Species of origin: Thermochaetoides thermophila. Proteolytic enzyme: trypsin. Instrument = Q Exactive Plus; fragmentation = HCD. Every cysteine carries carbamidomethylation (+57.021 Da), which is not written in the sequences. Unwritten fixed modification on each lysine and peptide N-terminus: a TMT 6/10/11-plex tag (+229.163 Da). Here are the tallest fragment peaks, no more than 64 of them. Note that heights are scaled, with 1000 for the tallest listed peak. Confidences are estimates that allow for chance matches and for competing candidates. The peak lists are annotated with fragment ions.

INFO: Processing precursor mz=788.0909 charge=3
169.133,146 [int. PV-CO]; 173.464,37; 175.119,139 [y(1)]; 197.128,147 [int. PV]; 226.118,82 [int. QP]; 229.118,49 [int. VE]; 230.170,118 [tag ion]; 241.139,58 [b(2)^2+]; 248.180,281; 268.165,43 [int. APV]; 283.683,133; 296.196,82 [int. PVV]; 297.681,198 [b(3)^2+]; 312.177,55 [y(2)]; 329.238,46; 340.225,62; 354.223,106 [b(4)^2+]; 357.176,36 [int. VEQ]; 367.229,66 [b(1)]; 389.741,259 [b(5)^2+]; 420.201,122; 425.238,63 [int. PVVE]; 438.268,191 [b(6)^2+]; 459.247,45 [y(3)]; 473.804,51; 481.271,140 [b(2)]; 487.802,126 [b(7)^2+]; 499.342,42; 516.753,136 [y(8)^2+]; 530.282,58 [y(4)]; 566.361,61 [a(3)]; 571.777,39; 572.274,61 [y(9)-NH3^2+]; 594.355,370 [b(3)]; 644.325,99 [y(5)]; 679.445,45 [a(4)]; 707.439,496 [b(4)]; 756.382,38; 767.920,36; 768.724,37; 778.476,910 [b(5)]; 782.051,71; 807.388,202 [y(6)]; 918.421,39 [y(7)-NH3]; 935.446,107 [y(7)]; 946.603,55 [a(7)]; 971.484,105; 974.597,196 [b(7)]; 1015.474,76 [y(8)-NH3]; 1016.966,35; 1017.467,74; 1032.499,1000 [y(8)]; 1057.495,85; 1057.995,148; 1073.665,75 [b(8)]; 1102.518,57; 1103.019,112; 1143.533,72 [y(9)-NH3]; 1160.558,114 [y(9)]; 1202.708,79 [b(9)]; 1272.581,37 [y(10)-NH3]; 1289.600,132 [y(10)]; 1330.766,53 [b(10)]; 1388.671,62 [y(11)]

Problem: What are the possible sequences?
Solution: HNLIAPVVEQPQYNAFHR
Estimated probability: 0.99

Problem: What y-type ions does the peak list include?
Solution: y1, y2, y3, y4, y5, y6, y7, y8, y9, y10 and y11.

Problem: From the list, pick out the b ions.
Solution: b1, b2, b3, b4, b5, b6, b7, b8, b9 and b10.

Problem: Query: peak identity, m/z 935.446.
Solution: The signal at m/z 935.446 is annotated y(7): the last 7 residues (QYNAFHR), charge 1+.

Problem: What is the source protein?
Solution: NADP-dependent oxidoreductase domain-containing protein (CTHT_0073980, G0SI00, Chaetomium thermophilum), residues 187 to 204.